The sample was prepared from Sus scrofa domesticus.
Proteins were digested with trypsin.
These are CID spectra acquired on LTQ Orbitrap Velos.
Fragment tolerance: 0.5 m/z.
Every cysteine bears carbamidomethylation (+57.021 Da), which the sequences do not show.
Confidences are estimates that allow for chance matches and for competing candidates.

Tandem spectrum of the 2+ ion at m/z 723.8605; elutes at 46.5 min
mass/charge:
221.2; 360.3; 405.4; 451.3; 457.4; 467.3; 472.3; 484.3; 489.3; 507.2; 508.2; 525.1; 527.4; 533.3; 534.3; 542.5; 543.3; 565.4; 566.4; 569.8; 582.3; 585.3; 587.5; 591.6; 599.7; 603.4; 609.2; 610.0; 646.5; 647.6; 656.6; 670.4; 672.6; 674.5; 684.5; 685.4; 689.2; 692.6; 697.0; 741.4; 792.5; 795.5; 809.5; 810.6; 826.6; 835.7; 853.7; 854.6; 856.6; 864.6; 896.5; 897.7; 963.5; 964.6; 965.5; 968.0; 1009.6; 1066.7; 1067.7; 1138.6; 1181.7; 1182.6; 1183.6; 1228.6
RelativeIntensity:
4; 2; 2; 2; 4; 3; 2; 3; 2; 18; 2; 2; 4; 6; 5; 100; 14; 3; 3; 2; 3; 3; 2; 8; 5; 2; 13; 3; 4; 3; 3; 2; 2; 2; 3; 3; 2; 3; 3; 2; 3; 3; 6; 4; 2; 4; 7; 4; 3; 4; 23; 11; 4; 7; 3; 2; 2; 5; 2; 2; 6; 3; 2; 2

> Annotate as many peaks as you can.
360.3 -> y3 +QGR, 507.2 -> y4 +F, 826.6 -> y6 +YR, 542.5 -> y9²⁺ +GLS, 489.3 -> y4-H2O, 896.5 -> y7-NH3, 1009.6 -> y8-NH3, 1181.7 -> y10-NH3, 603.4 -> b6-H2O, 221.2 -> a2, 508.2 -> y4 13C, 897.7 -> y7-NH3 13C, 1182.6 -> y10-NH3 13C

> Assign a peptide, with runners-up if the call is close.
TFDGLSYRFQGR
Assignment confidence: 0.99

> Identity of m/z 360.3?
Ion y3 is the peak at m/z 360.3: the last 3 residues (QGR), charge 1+.

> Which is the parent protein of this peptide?
Zonadhesin (ZAN, Q28983), residues 1980 to 1991 (not unique: other genes encoding it, 8).